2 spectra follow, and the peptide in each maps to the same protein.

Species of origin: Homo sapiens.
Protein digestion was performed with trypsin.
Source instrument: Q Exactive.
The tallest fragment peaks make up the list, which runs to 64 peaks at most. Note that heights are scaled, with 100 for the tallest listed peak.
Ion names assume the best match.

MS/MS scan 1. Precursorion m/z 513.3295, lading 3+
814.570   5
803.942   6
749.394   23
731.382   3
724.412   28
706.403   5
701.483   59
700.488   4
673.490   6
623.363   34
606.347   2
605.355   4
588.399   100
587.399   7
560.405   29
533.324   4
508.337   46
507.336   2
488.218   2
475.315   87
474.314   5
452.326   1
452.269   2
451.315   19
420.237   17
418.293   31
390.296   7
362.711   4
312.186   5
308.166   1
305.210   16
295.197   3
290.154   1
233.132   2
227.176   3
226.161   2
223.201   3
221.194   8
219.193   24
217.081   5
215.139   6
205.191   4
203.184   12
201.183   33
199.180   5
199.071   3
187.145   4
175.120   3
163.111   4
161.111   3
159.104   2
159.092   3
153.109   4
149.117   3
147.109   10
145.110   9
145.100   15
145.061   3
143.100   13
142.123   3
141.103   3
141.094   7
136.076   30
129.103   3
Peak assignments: b3 = 588.399 | b2 = 475.315 | b4 = 701.483 | y2 = 508.337 | y3 = 623.363 | b1 = 418.293 | a3 = 560.405 | y4 = 724.412 | y1 = 451.315 | tag ion = 305.210 | a1 = 390.296 | a4 = 673.490 | int. IT = 215.139 | y4-H2O = 706.403 | int. TD = 217.081 | y3^2 = 312.186 | b5 = 814.570 | int. IL-CO = 199.180 | y3-H2O = 605.355 | int. IT-CO = 187.145 | y4^2 = 362.711 | int. TD-H2O = 199.071 | int. IL = 227.176 | y1^2 = 226.161
First choice: [iTRAQ8plex]-IGILITDGK[iTRAQ8plex] (98%)

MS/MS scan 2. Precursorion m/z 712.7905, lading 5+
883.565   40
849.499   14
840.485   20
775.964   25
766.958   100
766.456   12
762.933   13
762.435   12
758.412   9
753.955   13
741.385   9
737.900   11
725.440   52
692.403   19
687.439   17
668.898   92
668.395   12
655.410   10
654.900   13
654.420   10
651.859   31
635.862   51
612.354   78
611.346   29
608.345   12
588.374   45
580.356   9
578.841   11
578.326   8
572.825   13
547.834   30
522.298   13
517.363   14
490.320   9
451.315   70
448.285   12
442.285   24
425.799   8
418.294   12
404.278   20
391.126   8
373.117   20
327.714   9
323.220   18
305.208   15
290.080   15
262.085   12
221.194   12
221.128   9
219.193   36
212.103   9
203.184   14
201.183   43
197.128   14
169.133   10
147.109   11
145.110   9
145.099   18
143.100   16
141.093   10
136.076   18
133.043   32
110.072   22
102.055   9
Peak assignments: b8-H2O^2 = 766.958 | b6^2 = 668.898 | b5^2 = 612.354 | y1 = 451.315 | b7^2 = 725.440 | y2 = 588.374 | y5 = 883.565 | immonium C(cam) = 133.043 | y9^2 = 651.859 | b4^2 = 547.834 | b8^2 = 775.964 | y5^2 = 442.285 | immonium H = 110.072 | int. C[Carbamidomethyl]ET-H2O = 373.117 | b9-H2O^2 = 840.485 | y3 = 687.439 | int. C[Carbamidomethyl]E = 290.080 | int. PV = 197.128 | b9^2 = 849.499 | y7^2 = 572.825 | y6^2 = 522.298 | int. TC[Carbamidomethyl] = 262.085 | y8^2 = 608.345 | y11^2 = 737.900 | int. PV-CO = 169.133 | b3^2 = 490.320 | immonium E = 102.055 | int. C[Carbamidomethyl]ET = 391.126 | b2^2 = 425.799
First choice: [iTRAQ8plex]-K[iTRAQ8plex]IEDELITFVC[Carbamidomethyl]ETASATC[Carbamidomethyl]PVVHK[iTRAQ8plex] (98%)

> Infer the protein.
Collagen alpha-1(XIV) chain (COL14A1, Q05707).